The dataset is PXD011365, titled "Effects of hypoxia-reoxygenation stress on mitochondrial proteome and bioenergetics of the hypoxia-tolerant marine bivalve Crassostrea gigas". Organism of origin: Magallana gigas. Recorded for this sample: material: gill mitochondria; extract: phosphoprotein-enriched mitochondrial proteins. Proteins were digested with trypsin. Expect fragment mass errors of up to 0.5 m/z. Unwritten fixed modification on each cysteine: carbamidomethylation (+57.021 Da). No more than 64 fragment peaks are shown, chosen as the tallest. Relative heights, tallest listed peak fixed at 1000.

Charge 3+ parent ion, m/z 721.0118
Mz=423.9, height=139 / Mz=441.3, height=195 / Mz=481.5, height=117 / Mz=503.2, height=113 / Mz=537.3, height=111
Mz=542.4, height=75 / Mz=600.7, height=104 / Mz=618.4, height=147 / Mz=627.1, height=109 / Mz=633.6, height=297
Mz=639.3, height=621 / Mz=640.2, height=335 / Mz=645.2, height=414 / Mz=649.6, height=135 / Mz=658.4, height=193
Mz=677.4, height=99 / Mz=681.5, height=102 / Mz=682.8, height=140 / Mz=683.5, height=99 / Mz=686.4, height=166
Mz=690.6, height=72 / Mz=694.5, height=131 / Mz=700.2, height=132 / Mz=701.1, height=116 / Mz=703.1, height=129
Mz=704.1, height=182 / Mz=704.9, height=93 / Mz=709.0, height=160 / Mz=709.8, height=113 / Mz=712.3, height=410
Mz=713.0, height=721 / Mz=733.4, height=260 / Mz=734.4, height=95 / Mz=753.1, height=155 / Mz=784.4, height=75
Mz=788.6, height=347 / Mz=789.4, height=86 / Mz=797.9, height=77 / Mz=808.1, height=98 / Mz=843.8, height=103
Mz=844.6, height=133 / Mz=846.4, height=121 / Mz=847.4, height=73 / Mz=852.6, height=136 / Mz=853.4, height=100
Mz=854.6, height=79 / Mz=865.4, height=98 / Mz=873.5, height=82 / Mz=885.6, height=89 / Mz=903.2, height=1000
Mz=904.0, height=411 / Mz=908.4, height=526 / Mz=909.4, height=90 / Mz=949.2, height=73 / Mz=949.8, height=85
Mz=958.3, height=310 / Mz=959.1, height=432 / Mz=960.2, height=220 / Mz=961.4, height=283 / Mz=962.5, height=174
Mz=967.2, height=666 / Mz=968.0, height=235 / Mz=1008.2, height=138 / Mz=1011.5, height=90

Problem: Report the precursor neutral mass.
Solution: Applying (m/z − 1.00728) × 3 yields 2160.014 Da.

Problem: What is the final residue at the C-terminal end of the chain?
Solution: K (lysine).

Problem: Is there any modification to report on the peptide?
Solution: Negative.

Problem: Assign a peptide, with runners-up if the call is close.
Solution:
1. DIQTQAHCFVDIDDVKEK (prob. 99%)

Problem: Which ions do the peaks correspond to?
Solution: 503.2 y4, 618.4 y5, 733.4 y6, 846.4 y7, 961.4 y8, 753.1 y12^2, 788.6 y13^2, 852.6 y14^2, 903.2 y15^2, 967.2 y16^2, 645.2 y16^3, 600.7 b10^2, 658.4 b11^2, 1008.2 b17^2, 542.4 b9-H2O^2, 734.4 y6+i, 847.4 y7+i, 962.5 y8+i

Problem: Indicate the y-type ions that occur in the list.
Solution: y4, y5, y6, y7, y8, y12, y13, y14, y15 and y16.

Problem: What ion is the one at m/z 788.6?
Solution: Peak at m/z 788.6, assigned y13^2: the last 13 residues (AHCFVDIDDVKEK), charge 2+.

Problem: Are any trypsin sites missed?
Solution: 1 altogether: after K16.

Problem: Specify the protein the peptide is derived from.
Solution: Glutamate receptor-interacting protein 1 (CGI_10026499, K1S0N3), residues 1367 to 1384 (other genes whose proteins hold it: 1).